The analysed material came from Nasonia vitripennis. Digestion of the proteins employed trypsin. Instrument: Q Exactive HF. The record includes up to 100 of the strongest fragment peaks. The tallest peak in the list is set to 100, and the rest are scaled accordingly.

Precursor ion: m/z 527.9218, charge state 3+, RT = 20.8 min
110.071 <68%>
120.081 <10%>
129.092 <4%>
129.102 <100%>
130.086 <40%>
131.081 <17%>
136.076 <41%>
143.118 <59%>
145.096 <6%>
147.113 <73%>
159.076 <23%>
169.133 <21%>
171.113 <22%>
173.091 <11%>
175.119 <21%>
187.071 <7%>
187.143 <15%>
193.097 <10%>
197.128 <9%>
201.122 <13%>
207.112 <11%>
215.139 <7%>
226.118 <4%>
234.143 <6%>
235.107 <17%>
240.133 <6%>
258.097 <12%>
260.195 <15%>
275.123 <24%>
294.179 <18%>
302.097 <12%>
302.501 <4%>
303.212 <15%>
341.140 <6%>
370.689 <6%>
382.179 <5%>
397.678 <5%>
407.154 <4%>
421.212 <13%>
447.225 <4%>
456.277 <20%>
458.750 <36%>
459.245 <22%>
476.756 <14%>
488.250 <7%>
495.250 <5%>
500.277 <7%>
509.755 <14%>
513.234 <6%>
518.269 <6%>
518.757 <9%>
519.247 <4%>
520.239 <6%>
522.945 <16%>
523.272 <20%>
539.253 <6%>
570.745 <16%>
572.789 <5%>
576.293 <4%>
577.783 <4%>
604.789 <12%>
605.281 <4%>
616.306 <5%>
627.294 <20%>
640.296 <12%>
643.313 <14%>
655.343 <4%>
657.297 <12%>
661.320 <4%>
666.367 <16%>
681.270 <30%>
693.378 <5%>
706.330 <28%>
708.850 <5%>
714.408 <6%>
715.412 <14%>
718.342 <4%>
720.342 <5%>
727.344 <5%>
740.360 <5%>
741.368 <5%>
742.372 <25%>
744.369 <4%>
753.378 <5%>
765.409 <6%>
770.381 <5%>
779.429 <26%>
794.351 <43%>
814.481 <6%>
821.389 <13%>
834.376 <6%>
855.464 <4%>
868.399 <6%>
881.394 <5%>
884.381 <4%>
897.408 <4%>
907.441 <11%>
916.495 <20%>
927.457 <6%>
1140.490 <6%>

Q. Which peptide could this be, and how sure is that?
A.
1) GISAIDEDDHPEKR (99%)

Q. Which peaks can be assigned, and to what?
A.
y1 +R 175.119
y2 +K 303.212
y5 +HPE 666.367
y8²⁺ +EDD 513.234
y9 +D 1140.490
y9²⁺ 570.745
y10²⁺ +I 627.294
y12²⁺ +SA 706.330
b2 +GI 171.113
b3-H2O 240.133
a2 143.118
imm(H) 110.071

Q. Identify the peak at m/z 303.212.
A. The ion observed at m/z 303.212 is y2. It represents the last 2 residues (KR), charge 1+.

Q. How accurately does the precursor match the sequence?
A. Since the calculated m/z is 527.9216, the error works out to +0.3 ppm.

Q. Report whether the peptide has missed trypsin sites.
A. Cleavage was missed after K13, for a total of 1.